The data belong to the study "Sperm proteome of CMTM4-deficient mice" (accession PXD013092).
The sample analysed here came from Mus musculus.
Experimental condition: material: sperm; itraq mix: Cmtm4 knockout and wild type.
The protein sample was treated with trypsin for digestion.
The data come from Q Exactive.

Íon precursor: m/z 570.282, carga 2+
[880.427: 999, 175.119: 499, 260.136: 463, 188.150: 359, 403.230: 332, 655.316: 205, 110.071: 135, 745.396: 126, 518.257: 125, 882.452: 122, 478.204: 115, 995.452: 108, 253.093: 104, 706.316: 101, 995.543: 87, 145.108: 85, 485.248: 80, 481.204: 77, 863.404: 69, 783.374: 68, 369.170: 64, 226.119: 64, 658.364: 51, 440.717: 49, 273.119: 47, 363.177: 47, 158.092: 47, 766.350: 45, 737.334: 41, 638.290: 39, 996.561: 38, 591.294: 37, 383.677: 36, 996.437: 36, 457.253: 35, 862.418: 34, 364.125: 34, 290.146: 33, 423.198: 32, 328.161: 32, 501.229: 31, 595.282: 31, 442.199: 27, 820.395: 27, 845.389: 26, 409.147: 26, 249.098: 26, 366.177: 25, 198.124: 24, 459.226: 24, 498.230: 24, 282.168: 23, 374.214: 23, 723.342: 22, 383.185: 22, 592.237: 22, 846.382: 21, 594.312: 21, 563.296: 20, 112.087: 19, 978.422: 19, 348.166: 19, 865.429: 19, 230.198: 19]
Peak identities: 880.427 y7 | 175.119 y1 | 260.136 b1 | 403.230 y3 | 655.316 y5 | 110.071 immonium H | 518.257 y4 | 478.204 internal-PQHD | 253.093 internal-HD | 706.316 internal-PQHDLD | 145.108 tag ion | 485.248 b3 | 481.204 internal-HDLD | 863.404 y7-NH3 | 783.374 y6 | 369.170 b5++ | 226.119 internal-PQ | 440.717 y7++ | 273.119 y2-NH3 | 363.177 internal-PQH | 158.092 y1-NH3 | 766.350 y6-NH3 | 737.334 b5 | 638.290 y5-NH3 | 383.677 y6-NH3++ | 457.253 a3 | 862.418 y7-H2O | 290.146 y2 | 328.161 y5++ | 501.229 y4-NH3 | 366.177 internal-HDL | 198.124 internal-PQ-CO | 383.185 y6-H2O++ | 112.087 immonium R-NH3
Putative peptide: (itraq4)-DPQHDLDR (confidence 99%)
PTMs: an iTRAQ 4-plex tag on the N-terminus
Chemical formula: C44[13C]3H74N15[15N]O17
Cleavages seen: 7 of 7
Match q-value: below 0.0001
Source protein: Cytochrome b-c1 complex subunit Rieske, mitochondrial (Uqcrfs1, Q9CR68)
Residues: 197-204